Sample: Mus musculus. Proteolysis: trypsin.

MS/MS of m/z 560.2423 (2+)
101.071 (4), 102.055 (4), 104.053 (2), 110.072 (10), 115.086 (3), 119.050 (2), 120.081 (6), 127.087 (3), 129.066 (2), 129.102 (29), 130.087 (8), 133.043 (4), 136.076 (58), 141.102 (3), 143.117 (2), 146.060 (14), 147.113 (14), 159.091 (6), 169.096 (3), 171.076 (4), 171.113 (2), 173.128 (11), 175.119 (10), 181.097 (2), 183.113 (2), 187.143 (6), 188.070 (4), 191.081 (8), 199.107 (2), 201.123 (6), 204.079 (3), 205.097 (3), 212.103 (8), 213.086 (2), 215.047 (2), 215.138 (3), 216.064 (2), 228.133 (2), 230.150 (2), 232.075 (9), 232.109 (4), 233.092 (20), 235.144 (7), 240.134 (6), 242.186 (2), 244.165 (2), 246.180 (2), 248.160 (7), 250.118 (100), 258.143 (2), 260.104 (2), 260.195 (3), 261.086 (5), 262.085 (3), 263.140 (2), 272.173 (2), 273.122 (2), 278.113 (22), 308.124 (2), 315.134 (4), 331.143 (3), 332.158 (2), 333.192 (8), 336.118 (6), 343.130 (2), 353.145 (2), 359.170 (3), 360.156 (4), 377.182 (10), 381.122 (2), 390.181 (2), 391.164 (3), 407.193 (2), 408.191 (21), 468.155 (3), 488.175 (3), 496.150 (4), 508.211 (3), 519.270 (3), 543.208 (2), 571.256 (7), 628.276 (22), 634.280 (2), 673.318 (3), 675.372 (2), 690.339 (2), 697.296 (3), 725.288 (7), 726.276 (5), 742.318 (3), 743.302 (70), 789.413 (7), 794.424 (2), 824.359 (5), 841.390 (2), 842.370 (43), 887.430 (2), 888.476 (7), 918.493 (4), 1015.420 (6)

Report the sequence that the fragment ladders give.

The precursor at m/z 560.2423, charge 2+, has a neutral mass of 1118.470 Da.

y series, C-terminal end first, starting from the mass of water plus a proton (19.018):
y1 147.113: +128.095 = K
y2 248.160: +101.047 = T
y3 408.191: +160.031 = C(+57.02)
y4 571.256: +163.065 = Y
y5 628.276: +57.020 = G
y6 743.302: +115.026 = maybe D
y7 842.370: +99.068 = V
Between the last y ion and the whole peptide (MH+): 277.11 = a gap consistent with N + Y

Reading the b ions from the N-terminus, with a proton (1.007) as the start:
b2 278.113: +277.106 = a gap consistent with N + Y
b3 377.182: +99.069 = V

Together the steps give <gap 277.106>V<gap 115.026>GYC(cam)TK, with each open stretch written as its mass.

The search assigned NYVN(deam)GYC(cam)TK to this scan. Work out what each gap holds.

The gap of 277.106 is NY, calculated 277.106.
The gap of 115.026 is N(deam), calculated 115.027.
Whole peptide: calculated 1118.470 Da, measured 1118.470.

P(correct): 99%
Ions assigned: y1 at 147.113, y2 at 248.160, y3 at 408.191, y4 at 571.256, y5 at 628.276, y6 at 743.302, y7 at 842.370, b2 at 278.113, b3 at 377.182, y1-H2O at 129.102, y1-NH3 at 130.087, y2-H2O at 230.150, y3-H2O at 390.181, y3-NH3 at 391.164, y6-H2O at 725.288, y6-NH3 at 726.276, y7-H2O at 824.359, b2-H2O at 260.104, b2-NH3 at 261.086, b3-H2O at 359.170, b3-NH3 at 360.156, a2 at 250.118, internal YV-CO at 235.144, internal C(cam)T at 262.085, internal YV at 263.140, internal N(deam)GY at 336.118, internal GYC(cam) at 381.122, internal N(deam)GYC(cam) at 496.150, C(cam) immonium at 133.043, Y immonium at 136.076